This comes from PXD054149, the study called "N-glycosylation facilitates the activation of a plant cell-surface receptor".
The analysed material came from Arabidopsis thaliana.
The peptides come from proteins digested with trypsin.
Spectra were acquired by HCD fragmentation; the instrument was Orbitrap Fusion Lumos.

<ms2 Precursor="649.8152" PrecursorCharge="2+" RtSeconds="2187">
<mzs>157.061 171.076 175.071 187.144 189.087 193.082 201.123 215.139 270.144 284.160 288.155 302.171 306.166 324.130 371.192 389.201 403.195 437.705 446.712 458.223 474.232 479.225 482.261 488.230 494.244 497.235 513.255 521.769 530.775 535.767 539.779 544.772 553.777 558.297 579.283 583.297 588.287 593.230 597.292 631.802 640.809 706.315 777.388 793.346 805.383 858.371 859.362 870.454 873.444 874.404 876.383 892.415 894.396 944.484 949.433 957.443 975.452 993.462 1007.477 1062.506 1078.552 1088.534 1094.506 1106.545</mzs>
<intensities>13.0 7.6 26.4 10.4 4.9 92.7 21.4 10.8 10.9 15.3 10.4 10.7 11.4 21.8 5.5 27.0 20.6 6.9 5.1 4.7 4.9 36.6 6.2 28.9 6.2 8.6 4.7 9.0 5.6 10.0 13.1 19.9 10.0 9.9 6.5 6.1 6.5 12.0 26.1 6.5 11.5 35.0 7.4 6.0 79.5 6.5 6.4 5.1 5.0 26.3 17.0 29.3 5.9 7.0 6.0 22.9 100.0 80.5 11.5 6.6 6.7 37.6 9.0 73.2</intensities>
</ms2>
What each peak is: y2 (193.082), y3 (306.166), y5 (494.244), b3 (324.130), b6 (593.230), b7 (706.315), b8 (805.383), b8^2+ (403.195), b9 (892.415), b9^2+ (446.712), b10 (993.462), b10^2+ (497.235), b11 (1106.545), b11^2+ (553.777), b12^2+ (597.292), y2-H2O (175.071), y3-H2O (288.155), y4-H2O (389.201), b9-H2O (874.404), b9-H2O^2+ (437.705), b10-H2O (975.452), b10-H2O^2+ (488.230), b11-H2O (1088.534), b11-H2O^2+ (544.772), b12-H2O^2+ (588.287), a8 (777.388), a11 (1078.552), parent-H2O^2+ (640.809), internal-ST-H2O (171.076), internal-TL-CO (187.144), internal-ST (189.087), internal-LS (201.123), internal-TL (215.139), internal-STL-H2O (284.160), internal-STL (302.171), internal-PGDLV (482.261)
Proposed sequence: GEHPGDLVSTLSS
Match confidence: high
Not ruled out: none in contention
Formula: C54H87N15O22 | Calculated monoisotopic mass: 1297.6150 Da | Precursor mass error: +0.6 ppm | Matched intensity: 78% | Bond coverage: 8 of 12 | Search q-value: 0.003 | Termini: one end was not made by the enzyme